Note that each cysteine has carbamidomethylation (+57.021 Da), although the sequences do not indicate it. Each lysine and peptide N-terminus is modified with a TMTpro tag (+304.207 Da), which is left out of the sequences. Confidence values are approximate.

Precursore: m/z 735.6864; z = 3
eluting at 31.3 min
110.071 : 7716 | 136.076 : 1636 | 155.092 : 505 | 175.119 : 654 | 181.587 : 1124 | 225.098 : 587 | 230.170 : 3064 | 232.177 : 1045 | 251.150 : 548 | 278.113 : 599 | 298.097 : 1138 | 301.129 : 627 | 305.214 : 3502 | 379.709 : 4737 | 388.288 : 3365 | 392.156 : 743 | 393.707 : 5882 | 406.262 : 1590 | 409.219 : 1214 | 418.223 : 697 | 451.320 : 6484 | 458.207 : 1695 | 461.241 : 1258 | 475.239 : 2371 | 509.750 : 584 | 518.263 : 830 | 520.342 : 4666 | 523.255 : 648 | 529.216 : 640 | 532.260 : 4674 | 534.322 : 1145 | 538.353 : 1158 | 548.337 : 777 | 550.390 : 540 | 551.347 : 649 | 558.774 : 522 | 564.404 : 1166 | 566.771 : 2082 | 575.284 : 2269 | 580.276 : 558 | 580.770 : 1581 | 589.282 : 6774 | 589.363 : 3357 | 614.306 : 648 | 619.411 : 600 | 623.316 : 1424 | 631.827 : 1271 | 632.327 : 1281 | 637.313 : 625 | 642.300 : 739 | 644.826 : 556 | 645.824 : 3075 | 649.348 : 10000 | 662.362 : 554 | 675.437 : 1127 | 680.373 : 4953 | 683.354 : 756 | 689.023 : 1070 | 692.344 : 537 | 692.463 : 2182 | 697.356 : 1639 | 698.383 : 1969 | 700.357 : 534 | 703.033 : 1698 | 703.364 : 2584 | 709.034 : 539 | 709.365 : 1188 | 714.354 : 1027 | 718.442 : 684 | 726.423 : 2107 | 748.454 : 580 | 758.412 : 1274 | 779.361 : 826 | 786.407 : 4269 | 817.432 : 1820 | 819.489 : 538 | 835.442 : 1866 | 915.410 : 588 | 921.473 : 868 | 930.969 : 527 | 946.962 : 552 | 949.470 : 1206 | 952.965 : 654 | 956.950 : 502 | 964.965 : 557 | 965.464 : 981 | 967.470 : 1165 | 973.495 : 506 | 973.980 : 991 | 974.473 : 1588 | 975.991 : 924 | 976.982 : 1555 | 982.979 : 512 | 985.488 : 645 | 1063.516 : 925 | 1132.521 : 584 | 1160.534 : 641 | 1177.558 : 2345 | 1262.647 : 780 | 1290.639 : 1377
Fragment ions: 110.071: Imm-H, 136.076: Imm-Y, 251.150: IH internal, 278.113: YN internal, 298.097: HC internal, 301.129: HY internal, 305.214: tag ion, 392.156: YNN internal, 393.707: b4^2+, 406.262: b1, 409.219: y4-H3PO4^2+, 451.320: y1, 458.207: y4^2+, 475.239: b5^2+, 520.342: y2-H3PO4, 523.255: b6-H2O^2+, 529.216: HYNN internal, 532.260: b6^2+, 534.322: b2, 580.276: b7-H2O^2+, 580.770: b7-NH3^2+, 589.282: b7^2+, 632.327: b3-NH3, 637.313: b8-NH3^2+, 645.824: b8^2+, 649.348: b3, 680.373: y3-H3PO4, 703.033: p-H3PO4^3+, 703.364: p-H3PO4^3+ 13C, 714.354: b9^2+, 758.412: a4, 786.407: b4, 817.432: y4-H3PO4, 915.410: y4, 921.473: a5, 949.470: b5, 1063.516: b6, 1160.534: b7-NH3, 1177.558: b7, 1262.647: a8, 1290.639: b8
Ranking: {"TQDHYNNIHCS[Phospho]K": "firm"}
PTMs: phosphorylation on S11 | Monoisotopic mass: 2204.0331 Da | Error: +1.9 ppm | Cleavages seen: 10 of 11 | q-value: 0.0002 | Protein: Multidrug resistance-associated protein 2 (PF3D7_1229100, Q8I5C7) | Taxon: Plasmodium falciparum | Residues the ladder does not order: C10-S11

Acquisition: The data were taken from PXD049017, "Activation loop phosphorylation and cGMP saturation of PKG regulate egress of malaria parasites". The biological material was derived from Plasmodium falciparum 3D7. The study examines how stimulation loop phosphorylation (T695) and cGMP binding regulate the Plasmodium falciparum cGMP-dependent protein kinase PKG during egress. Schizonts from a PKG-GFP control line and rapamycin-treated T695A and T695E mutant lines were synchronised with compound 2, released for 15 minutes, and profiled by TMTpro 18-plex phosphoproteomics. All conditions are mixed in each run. Sample details: strain: 3D7; material: schizonts; treatment: compound 2 for 2 h then washout for 15 min; extract: phosphopeptides (SMOAC TiO2 and Fe-NTA), high pH reversed-phase fraction; tmt mix: PKG-GFP control, pkg T695A and pkg T695E lines (rapamycin treated), 3 biological x 2 technical replicates; fraction: 4. Peptides were produced with trypsin as the protease. Instrument used: Orbitrap Eclipse. Fragmentation used: HCD.